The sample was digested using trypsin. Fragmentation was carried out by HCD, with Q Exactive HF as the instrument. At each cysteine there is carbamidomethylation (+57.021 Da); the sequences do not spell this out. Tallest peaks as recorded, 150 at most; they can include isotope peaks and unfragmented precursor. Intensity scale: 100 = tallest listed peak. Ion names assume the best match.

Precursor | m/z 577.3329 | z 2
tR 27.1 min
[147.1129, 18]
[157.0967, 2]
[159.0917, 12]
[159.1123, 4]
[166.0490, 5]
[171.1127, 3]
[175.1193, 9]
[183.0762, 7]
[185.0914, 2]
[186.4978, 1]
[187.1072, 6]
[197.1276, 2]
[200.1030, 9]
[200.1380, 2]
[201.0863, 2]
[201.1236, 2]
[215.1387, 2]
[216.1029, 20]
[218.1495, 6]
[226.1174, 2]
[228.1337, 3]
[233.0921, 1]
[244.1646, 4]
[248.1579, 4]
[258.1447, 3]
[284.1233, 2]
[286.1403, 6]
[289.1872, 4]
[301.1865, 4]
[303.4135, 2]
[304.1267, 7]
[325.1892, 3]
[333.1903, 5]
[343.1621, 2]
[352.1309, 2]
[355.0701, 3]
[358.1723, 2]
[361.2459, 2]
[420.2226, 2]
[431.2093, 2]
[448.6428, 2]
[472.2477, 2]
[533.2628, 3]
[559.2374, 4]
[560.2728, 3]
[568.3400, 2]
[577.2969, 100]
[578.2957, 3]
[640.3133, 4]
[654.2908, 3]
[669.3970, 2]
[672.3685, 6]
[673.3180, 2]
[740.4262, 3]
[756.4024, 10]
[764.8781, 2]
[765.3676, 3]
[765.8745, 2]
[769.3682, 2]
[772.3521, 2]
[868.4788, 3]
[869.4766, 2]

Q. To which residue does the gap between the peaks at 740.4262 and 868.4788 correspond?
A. Between the peaks lies a gap of 128.0526, matching glutamine (Q), for which the residue mass is 128.0586.

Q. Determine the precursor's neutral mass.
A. 1152.651 Da = 2 × (m/z − 1.00728).

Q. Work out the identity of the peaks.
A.
147.1129  y1
187.1072  b2
159.1123  a2
244.1646  y2
868.4788  y8
740.4262  y7
669.3970  y6
568.3400  y5

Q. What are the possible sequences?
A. SVVQATPQVPK
ID confidence: secure
Alternative assignments: nothing close
Looks chimeric with: GDIIGVQGNPGK/2 at m/z 577.81, with b3 286.1403, y3 301.1865, y5 472.2477, y8 756.4024, y9 869.4766